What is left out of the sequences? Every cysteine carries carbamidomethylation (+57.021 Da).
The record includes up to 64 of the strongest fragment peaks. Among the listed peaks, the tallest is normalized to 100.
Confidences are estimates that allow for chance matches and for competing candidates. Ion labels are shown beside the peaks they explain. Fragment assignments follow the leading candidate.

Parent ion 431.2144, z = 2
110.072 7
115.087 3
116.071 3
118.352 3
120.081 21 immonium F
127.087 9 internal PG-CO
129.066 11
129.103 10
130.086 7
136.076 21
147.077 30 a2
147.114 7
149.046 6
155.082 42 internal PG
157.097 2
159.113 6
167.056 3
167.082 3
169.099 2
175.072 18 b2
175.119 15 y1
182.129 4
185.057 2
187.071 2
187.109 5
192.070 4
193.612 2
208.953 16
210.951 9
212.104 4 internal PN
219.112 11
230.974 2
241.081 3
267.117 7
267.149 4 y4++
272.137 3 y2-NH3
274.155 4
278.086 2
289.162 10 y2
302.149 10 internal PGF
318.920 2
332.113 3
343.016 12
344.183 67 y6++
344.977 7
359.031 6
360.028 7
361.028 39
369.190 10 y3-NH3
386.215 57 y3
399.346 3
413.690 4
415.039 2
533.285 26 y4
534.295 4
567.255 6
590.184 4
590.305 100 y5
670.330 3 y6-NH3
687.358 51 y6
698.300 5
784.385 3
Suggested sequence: SSPGFPNR - 99%
Modified residues: none
Calculated mass: 860.4141 Da
Error: +0.2 ppm
Protein match: Cubilin (CUBN, O60494)
Neutral mass: 860.414 Da

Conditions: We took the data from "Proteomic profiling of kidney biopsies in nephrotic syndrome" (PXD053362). This one is from Homo sapiens. Recorded for this sample: material: laser-microdissected kidney biopsy tissue (FFPE); clinical group: idiopathic nephrotic syndrome. The protease here was trypsin. Setup: Orbitrap Exploris 480, HCD.